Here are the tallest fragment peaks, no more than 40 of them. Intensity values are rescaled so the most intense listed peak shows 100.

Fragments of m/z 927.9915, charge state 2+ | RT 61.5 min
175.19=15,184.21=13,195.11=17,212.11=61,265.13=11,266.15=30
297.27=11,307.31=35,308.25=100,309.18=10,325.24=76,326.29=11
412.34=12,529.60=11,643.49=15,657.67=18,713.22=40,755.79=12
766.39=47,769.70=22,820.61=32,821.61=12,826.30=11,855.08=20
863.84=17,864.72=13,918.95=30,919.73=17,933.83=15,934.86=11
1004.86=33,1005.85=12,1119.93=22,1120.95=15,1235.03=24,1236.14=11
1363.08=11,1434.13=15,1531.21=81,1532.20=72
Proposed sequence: NPLPAQDDALYQQLLR (0.99)
Modifications: none; Chemical formula: C82H131N23O26; Mass error: +2.6 ppm; Matched intensity: 72%; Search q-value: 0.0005; From protein: Chloride intracellular channel protein 3 (CLIC3, A0A287A988); Organism: Sus scrofa; Stretches of unproven order: N1-P2, Q13-L15
Labelled peaks: y1 = 175.19 | a2 = 184.21 | b2 = 212.11 | a3 = 297.27 | b3-H2O = 307.31 | b3-NH3 = 308.25 | b3 = 325.24 | y4 = 529.60 | y5 = 657.67 | y13++ = 766.39 | y6 = 820.61 | y6 isotope = 821.61 | y7 = 933.83 | y7 isotope = 934.86 | y8 = 1004.86 | y8 isotope = 1005.85 | y9 = 1119.93 | y9 isotope = 1120.95 | y10 = 1235.03 | y10 isotope = 1236.14 | y11 = 1363.08 | y12 = 1434.13 | y13 = 1531.21 | y13 isotope = 1532.20

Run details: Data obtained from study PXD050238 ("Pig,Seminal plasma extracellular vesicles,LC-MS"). Sample: Sus scrofa domesticus. Extracellular vesicles isolated from seminal plasma by differential ultracentrifugation and 0.22 µm filtration; lysed in 8 M urea, reduced, alkylated, trypsin-digested by FASP; C18 nano-LC with 12-step separation on Orbitrap Fusion, data-dependent MS/MS. Conditions of this sample: strain: Yorkshire; material: seminal plasma extracellular vesicles; extract: ultracentrifugation-isolated vesicles, urea lysis, FASP trypsin digest. The protease used was trypsin. Instrument: Orbitrap Fusion (fragmentation by HCD). Low-resolution MS/MS; allow 0.5 m/z on fragment masses.